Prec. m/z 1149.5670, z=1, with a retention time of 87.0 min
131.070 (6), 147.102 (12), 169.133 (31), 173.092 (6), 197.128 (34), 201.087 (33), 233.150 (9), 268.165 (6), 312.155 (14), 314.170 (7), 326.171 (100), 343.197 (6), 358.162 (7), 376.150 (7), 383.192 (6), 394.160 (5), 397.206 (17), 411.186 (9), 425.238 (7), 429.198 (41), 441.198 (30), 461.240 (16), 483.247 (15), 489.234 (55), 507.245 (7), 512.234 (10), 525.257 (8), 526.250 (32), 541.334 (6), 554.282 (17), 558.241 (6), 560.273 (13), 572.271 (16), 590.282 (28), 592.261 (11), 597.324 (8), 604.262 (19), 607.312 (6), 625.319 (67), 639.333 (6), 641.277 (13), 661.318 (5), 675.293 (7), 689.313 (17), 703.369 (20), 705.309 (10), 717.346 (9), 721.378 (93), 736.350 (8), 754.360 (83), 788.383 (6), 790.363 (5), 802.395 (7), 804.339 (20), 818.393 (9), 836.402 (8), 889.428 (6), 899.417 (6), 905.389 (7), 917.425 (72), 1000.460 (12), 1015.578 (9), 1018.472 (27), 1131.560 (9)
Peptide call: AELDPVEYTL
How sure: 99%
Not ruled out: none
Mods: none; Formula: C52H80N10O19; Calculated mass: 1148.5601 Da; Intensity explained: 74%; Cleavages seen: 8 of 9; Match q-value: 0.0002; Source protein: Ribonuclease P protein subunit p20 (POP7, O75817); Position in protein: 13-22; Precursor neutral mass: 1148.560 Da; Stretches of unproven order: A1-E2
Assignments: 326.171 (int LDP) | 721.378 (y6) | 754.360 (b7) | 917.425 (b8) | 625.319 (b6) | 489.234 (int PVEY) | 429.198 (b4) | 197.128 (int PV) | 201.087 (b2) | 526.250 (b5) | 169.133 (int PV-CO) | 441.198 (int DPVE) | 590.282 (int PVEYT) | 1018.472 (b9) | 703.369 (y6-H2O) | 312.155 (int DPV) | 1000.460 (b9-H2O) | 233.150 (y2) | 818.393 (y7-H2O) | 1131.560 (prec-H2O) | 836.402 (y7) | 736.350 (b7-H2O) | 597.324 (a6) | 525.257 (y4) | 314.170 (b3) | 507.245 (y4-H2O) | 358.162 (int ELD) | 425.238 (int LDPV) | 376.150 (int EYT-H2O) | 899.417 (b8-H2O) | 173.092 (a2) | 607.312 (b6-H2O) | 889.428 (a8) | 394.160 (int EYT)

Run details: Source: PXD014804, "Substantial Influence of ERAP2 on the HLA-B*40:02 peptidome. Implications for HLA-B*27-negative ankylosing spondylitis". Source organism: Homo sapiens. Conditions of this sample: strain: HMy2.C1R transfected with HLA-B*40:02; material: B lymphoblastoid cells; extract: HLA class I-bound peptides (W6/32 immunoaffinity, acid elution). No enzymatic digestion preceded the measurement of these peptides. Measured on Q Exactive (HCD).